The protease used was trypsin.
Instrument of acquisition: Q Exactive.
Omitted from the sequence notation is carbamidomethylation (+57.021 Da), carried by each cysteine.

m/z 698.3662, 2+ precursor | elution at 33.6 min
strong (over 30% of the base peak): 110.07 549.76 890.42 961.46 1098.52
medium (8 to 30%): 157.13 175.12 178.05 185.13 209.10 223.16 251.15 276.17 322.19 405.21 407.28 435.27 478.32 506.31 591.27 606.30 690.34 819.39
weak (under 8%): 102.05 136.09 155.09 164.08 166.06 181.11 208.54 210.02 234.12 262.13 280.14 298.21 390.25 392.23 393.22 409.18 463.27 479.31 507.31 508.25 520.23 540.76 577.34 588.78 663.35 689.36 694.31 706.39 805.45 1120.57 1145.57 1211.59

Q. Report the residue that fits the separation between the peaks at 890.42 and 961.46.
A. A difference of 71.04 is observed; it matches alanine (A), residue mass 71.04.

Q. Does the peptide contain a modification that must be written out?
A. None.

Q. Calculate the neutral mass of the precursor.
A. From (m/z − 1.00728) × 2 we get 1394.718 Da.

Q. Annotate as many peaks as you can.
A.
y1+ +R	175.12
y2+ +T	276.17
y3+ +E	405.21
y4+ +D	520.23
y5+ +A	591.27
y6+ +V	690.34
y7+ +E	819.39
y8+ +A	890.42
y9+ +A	961.46
y10+ +H	1098.52
y10++	549.76
y11+ +L	1211.59
y11++	606.30
b2+ +AL	185.13
b3+ +L	298.21
b4+ +H	435.27
b5+ +A	506.31
b6+ +A	577.34
b7+ +E	706.39
b8+ +V	805.45
b11+ +ADE	1120.57
y10-H2O++	540.76
a2+	157.13
a4+	407.28
a5+	478.32
p-H2O++	689.36
internal HA-CO	181.11
internal HA	209.10
internal LH-CO	223.16
internal LH	251.15
internal HAA	280.14
internal LHA	322.19
internal LHAA	393.22
internal HAAE	409.18
Imm-E	102.05
Imm-H	110.07

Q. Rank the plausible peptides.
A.
* ALLHAAEVADETR (0.99)

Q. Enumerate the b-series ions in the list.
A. b2, b3, b4, b5, b6, b7, b8 and b11.

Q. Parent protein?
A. Dihydrolipoyl dehydrogenase (RAM_11050, A0A9R0NU49), residues 53 to 65.